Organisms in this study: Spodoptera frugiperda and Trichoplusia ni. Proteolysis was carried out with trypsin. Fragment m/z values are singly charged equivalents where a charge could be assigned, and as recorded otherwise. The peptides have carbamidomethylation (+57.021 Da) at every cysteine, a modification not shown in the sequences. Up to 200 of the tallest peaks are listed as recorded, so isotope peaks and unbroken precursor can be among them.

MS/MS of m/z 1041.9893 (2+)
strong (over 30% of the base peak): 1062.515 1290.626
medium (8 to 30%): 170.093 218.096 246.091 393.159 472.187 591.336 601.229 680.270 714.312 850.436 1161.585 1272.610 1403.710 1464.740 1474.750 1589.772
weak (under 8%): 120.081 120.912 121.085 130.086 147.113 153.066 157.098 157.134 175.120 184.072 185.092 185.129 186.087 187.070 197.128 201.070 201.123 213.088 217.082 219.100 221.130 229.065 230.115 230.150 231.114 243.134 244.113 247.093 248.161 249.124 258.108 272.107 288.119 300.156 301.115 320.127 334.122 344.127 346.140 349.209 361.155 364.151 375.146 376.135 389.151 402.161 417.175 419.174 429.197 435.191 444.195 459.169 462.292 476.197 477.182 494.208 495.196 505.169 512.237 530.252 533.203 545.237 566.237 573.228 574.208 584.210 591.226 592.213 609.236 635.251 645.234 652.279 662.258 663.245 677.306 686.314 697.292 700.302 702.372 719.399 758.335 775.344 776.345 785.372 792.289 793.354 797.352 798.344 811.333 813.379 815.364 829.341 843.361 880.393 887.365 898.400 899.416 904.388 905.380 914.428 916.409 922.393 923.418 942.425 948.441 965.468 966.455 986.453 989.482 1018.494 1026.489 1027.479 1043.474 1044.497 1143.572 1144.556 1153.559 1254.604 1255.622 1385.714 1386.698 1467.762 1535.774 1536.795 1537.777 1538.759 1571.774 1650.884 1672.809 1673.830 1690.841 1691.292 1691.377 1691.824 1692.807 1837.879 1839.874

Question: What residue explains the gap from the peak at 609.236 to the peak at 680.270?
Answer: The gap amounts to 71.034; the matching residue is alanine (A) at residue mass 71.037.

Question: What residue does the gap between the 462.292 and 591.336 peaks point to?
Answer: Observed difference: 129.044. Matching residue: glutamate (E). Residue mass: 129.043.

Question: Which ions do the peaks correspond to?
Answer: y1+ +K 147.113 | y2+ +T 248.161 | y3+ +T 349.209 | y4+ +L 462.292 | y5+ +E 591.336 | y6+ +Q 719.399 | y7+ +M 850.436 | y8+ +D 965.468 | y9+ +P 1062.515 | y10+ +V 1161.585 | y11+ +E 1290.626 | y12+ +I 1403.710 | y13+ +A 1474.750 | y14+ +D 1589.772 | y16+ +FT 1837.879 | b2+ +NM 246.091 | b3+ +F 393.159 | b4+ +T 494.208 | b5+ +D 609.236 | b6+ +A 680.270 | b7+ +I 793.354 | b8+ +E 922.393 | y1-NH3+ 130.086 | y2-H2O+ 230.150 | y6-NH3+ 702.372 | y8-NH3+ 948.441 | y9-H2O+ 1044.497 | y10-H2O+ 1143.572 | y10-NH3+ 1144.556 | y11-H2O+ 1272.610 | y12-H2O+ 1385.714 | y14-H2O+ 1571.774 | y15-H2O+ 1672.809 | b2-NH3+ 229.065 | b3-H2O+ 375.146 | b3-NH3+ 376.135 | b4-H2O+ 476.197 | b4-NH3+ 477.182 | b5-H2O+ 591.226 | b5-NH3+ 592.213 | b6-H2O+ 662.258 | b6-NH3+ 663.245 | b7-H2O+ 775.344 | b8-H2O+ 904.388 | b8-NH3+ 905.380 | a2+ 218.096 | a6+ 652.279 | internal-AI-CO 157.134 | internal-PD-CO 185.092 | internal-AI 185.129 | internal-DA 187.070 | internal-VP 197.128 | internal-PD 213.088 | internal-TD 217.082 | internal-FT-CO 221.130 | internal-QE-CO 230.115 | internal-FT-H2O 231.114 | internal-IE 243.134 | internal-FT 249.124 | internal-QE 258.108 | internal-TDA 288.119 | internal-DAI 300.156 | internal-PDM 344.127 | internal-FTD-H2O 346.140 | internal-FTD 364.151 | internal-MQE 389.151 | internal-DAIE 429.197 | internal-FTDA 435.191 | internal-PDMQ 472.187 | internal-PDMQE 601.229 | internal-PDMQEL 714.312 | Imm-F 120.081 | Imm-F isotope 121.085 | a2+ isotope 219.100 | b2+ isotope 247.093

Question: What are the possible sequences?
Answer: NMFTDAIEVPDMQELTTK
Probability correct: 0.99
Alternatives: none

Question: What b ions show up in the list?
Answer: b2, b3, b4, b5, b6, b7 and b8.